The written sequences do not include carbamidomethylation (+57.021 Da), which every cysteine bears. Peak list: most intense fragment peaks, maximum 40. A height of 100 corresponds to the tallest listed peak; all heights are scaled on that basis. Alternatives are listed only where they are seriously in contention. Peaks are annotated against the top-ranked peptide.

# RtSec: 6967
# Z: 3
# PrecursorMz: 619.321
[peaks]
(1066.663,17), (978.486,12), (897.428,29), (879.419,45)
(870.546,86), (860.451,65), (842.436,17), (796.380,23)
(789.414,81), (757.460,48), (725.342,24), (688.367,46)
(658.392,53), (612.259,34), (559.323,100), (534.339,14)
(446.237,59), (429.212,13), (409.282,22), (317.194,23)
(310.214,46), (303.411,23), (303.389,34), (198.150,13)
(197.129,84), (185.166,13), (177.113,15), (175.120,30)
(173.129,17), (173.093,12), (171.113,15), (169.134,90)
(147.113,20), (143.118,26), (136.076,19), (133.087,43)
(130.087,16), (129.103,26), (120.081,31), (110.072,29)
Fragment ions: imm. H (110.072), internal VA-CO (143.118), internal VA (171.113), internal AT (173.093), y1 (175.120), y3 (317.194), y4-NH3 (429.212), y4 (446.237), y5 (559.323), b5 (612.259), y6 (688.367), b6 (725.342), y7 (789.414), b7 (796.380), y8-H2O (842.436), y8 (860.451), b8-H2O (879.419), b8 (897.428), b9-H2O (978.486)
Interpretation: SMQHQIATVATEIEAAR 0.99
Chemical formula: C77H130N24O27S; Monoisotopic mass: 1854.9258 Da; Backbone bonds with an ion: 11 of 16; Neutral mass: 1854.941 Da; Peptide ends: one end was not made by the enzyme

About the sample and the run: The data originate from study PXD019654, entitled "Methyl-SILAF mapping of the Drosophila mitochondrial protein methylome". This sample is of Drosophila melanogaster origin. The proteins were cleaved with trypsin. Tandem mass spectra were obtained by HCD.